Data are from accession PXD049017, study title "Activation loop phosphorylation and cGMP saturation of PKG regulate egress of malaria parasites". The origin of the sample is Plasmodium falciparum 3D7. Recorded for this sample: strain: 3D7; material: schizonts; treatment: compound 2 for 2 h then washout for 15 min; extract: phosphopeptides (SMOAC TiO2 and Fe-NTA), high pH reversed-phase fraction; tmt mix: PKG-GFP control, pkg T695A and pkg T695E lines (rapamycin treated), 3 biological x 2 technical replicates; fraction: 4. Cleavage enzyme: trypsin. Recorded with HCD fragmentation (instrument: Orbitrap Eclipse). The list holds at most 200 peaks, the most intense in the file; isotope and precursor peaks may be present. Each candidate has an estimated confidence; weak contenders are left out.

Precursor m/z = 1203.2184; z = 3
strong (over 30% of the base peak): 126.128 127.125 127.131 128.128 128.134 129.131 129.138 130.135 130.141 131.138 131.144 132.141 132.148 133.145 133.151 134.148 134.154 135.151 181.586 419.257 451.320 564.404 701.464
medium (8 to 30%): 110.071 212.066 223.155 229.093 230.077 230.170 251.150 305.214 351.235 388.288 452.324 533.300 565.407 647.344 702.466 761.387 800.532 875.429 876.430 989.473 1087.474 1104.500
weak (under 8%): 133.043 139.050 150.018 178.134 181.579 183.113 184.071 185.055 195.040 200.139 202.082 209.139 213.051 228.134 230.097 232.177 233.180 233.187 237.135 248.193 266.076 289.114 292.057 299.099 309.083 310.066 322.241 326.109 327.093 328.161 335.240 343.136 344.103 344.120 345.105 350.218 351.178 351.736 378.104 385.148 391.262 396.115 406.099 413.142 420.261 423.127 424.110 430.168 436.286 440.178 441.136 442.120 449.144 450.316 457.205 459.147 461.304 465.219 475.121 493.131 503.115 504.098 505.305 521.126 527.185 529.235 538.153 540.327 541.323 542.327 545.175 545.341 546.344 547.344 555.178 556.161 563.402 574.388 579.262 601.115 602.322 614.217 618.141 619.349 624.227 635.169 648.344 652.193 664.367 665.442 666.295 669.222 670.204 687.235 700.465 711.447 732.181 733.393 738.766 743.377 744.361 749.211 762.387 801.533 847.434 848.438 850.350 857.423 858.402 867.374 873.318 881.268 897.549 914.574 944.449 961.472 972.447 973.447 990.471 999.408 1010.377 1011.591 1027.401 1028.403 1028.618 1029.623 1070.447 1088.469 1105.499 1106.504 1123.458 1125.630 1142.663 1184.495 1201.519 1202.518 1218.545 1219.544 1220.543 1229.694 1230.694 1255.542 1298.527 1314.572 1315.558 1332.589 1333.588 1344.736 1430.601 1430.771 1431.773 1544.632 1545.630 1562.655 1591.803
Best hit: [+304.2071]-NNNNNNDNNNDNDNIC[+57.0215]SNSNNNVHIK[+304.2071]
Certainty: high, 99%
Modifications: a TMTpro tag on the N-terminus, carbamidomethylation on C16 and a TMTpro tag on K26 | Molecular formula: C128[13C]14H225N47[15N]4O57S | Matched intensity: 83% | Bonds covered: 18 of 25 | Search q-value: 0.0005 | Measured neutral mass: 3606.633 Da | Order taken from the database: N10-C16, S17-N18
Peak assignments:
imm H	110.07
reporter	126.13
reporter	127.13
reporter	127.13
reporter	128.13
reporter	128.13
reporter	129.13
reporter	129.14
reporter	130.14
reporter	130.14
reporter	131.14
reporter	131.14
reporter	132.14
reporter	132.15
imm C(cam)	133.04
reporter	133.15
reporter	133.15
reporter	134.15
reporter	134.15
reporter	135.15
internal-SN-H2O	184.07
internal-NI-CO	200.14
internal-SN	202.08
internal-VH-CO	209.14
internal-HI-CO	223.16
internal-NI	228.13
internal-NN	229.09
internal-ND	230.08
internal-NN+i	230.10
internal-VH	237.14
internal-HI	251.15
internal-SNS	289.11
cleaved tag	305.21
internal-NNV	328.16
internal-NNN	343.14
internal-NND	344.12
internal-DND	345.11
internal-VHI	350.22
internal-NVH	351.18
y(3)(2+)	351.24
y(3)(2+)+i	351.74
a(1)	391.26
b(1)	419.26
b(1)+i	420.26
internal-NSNN	430.17
internal-C[+57.0215]SNS	449.14
y(1)	451.32
y(1)+i	452.32
internal-NDNI	457.21
internal-NDND	459.15
internal-NNVH	465.22
a(2)	505.31
b(2)	533.30
y(2)	564.40
y(2)+i	565.41
a(3)	619.35
b(3)	647.34
b(3)+i	648.34
y(3)	701.46
y(3)+i	702.47
a(4)	733.39
b(4)-H2O	743.38
b(4)-NH3	744.36
b(4)	761.39
b(4)+i	762.39
y(4)	800.53
y(4)+i	801.53
a(5)	847.43
a(5)+i	848.44
b(5)-H2O	857.42
b(5)-NH3	858.40
b(5)	875.43
b(5)+i	876.43
y(5)-NH3	897.55
y(5)	914.57
a(6)	961.47
b(6)-NH3	972.45
b(6)-NH3+i	973.45
b(6)	989.47
b(6)+i	990.47
y(6)-NH3	1011.59
y(6)	1028.62
y(6)+i	1029.62
b(7)-NH3	1087.47
b(7)-NH3+i	1088.47
b(7)	1104.50
b(7)+i	1105.50
b(7)+2i	1106.50
y(7)-NH3	1125.63
y(7)	1142.66
b(8)-NH3	1201.52
b(8)-NH3+i	1202.52
b(8)	1218.55
b(8)+i	1219.54
b(8)+2i	1220.54
y(8)	1229.69
y(8)+i	1230.69
b(9)-H2O	1314.57
b(9)-NH3	1315.56
b(9)	1332.59
b(9)+i	1333.59
y(10)	1430.77
y(10)+i	1431.77
b(11)-NH3	1544.63
b(11)-NH3+i	1545.63